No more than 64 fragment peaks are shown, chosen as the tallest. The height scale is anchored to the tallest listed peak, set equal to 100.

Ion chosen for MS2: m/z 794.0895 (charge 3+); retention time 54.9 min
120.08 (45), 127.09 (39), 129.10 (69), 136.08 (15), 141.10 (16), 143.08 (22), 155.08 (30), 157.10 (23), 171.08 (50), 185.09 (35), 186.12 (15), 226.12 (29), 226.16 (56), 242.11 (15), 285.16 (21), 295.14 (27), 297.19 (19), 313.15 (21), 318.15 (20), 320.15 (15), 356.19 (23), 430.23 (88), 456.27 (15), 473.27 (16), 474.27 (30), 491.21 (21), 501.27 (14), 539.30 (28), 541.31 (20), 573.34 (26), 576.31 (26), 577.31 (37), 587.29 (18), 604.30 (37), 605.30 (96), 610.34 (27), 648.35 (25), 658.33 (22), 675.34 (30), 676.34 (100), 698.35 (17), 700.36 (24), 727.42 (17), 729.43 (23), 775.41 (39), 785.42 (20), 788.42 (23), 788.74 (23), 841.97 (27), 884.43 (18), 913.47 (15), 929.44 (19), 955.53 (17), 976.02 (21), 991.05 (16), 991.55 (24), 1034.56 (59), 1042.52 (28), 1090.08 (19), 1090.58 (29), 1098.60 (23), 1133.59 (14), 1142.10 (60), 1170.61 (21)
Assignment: PSQSANLLAEAKKLNDAQAPKAD
Certainty: 0.99
PTMs: none
Calculated monoisotopic mass: 2379.2394 Da
Precursor error: +3.1 ppm
Matched intensity: 38%
Backbone bonds with an ion: 13 of 22
Protein: Immunoglobulin G-binding protein A (spa, P38507)
Protein's organism: Staphylococcus aureus
Precursor neutral mass: 2379.247 Da
Fragment ions: 157.10 = a(2); 185.09 = b(2); 285.16 = a(3); 295.14 = b(3)-H2O; 297.19 = int APK; 313.15 = b(3); 430.23 = y(4); 501.27 = y(5); 698.35 = b(7); 700.36 = y(7); 785.42 = y(15)^2; 788.42 = parent-NH3^3; 841.97 = y(16)^2; 929.44 = y(9); 955.53 = y(18)^2; 976.02 = b(19)^2; 991.05 = y(19)^2; 991.55 = y(19)^2 13C; 1034.56 = y(20)^2; 1042.52 = y(10); 1090.08 = y(21)-NH3^2; 1090.58 = y(21)-NH3^2 13C; 1098.60 = y(21)^2; 1133.59 = y(22)-NH3^2; 1142.10 = y(22)^2; 1170.61 = y(11)

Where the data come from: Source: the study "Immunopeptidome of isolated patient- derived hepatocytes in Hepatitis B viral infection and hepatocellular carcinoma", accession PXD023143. Species sampled: Homo sapiens. Conditions of this sample: extract: HLA-I bound peptides (immunoprecipitation). The peptides were analyzed without enzymatic digestion. Acquisition details: instrument Orbitrap Fusion Lumos, fragmentation HCD.